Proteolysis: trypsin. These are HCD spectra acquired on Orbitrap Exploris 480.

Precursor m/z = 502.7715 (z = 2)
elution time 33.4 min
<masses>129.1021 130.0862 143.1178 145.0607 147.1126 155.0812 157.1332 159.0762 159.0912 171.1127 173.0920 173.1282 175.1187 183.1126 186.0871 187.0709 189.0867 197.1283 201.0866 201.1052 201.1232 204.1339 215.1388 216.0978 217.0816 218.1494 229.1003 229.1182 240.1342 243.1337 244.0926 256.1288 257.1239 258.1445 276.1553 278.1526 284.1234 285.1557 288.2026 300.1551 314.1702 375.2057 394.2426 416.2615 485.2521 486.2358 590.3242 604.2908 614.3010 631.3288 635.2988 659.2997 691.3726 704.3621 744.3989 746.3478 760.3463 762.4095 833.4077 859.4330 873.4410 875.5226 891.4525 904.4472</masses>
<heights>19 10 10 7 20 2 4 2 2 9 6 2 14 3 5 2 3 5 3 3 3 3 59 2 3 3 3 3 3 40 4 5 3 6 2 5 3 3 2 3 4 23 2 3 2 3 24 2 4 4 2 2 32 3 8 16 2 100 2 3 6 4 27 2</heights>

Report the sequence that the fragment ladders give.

With a charge of 2+, the precursor at m/z 502.7715 amounts to 1003.528 Da as a neutral molecule.

y ions: C-terminus first, starting mass water plus a proton (19.018):
y1 175.1187: +156.1009 = R
y2 288.2026: +113.0839 = L/I
y3 416.2615: +128.0589 = Q
y5 590.3242: +174.0627 = tentatively S + S
y6 691.3726: +101.0484 = T
y7 762.4095: +71.0369 = A
y8 891.4525: +129.0430 = E
Between the last y ion and the whole peptide (MH+): 113.08 = L/I

Starting from a proton (1.007), the b series reads from the N-terminus:
b2 243.1337: +242.1264 = a gap that may be E + L/I, or K + N (this step gives no order)
b3 314.1702: +71.0365 = A

These singly charged ions give only part of the sequence: LEAT(174.0627 Da)QLR. Any L could be I.

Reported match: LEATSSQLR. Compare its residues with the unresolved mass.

174.0627 Da is SS, whose residues add up to 174.064.
Total: 1003.530 Da calculated, 1003.528 Da from the precursor.

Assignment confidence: 0.99
Marked peaks:
m/z 175.1187: y1
m/z 288.2026: y2
m/z 416.2615: y3
m/z 590.3242: y5
m/z 691.3726: y6
m/z 762.4095: y7
m/z 891.4525: y8
m/z 243.1337: b2
m/z 314.1702: b3
m/z 744.3989: y7-H2O
m/z 873.4410: y8-H2O
m/z 215.1388: a2
m/z 155.0812: int AT-H2O
m/z 173.0920: int AT
m/z 189.0867: int TS
m/z 201.0866: int EA
m/z 216.0978: int SQ
Probably mixed in: SGLDQQPMK, charge 2, m/z 502.25; its peaks: b2 145.0607, y1 147.1126, b3 258.1445, y2 278.1526, y3 375.2057, y6 746.3478, y7 859.4330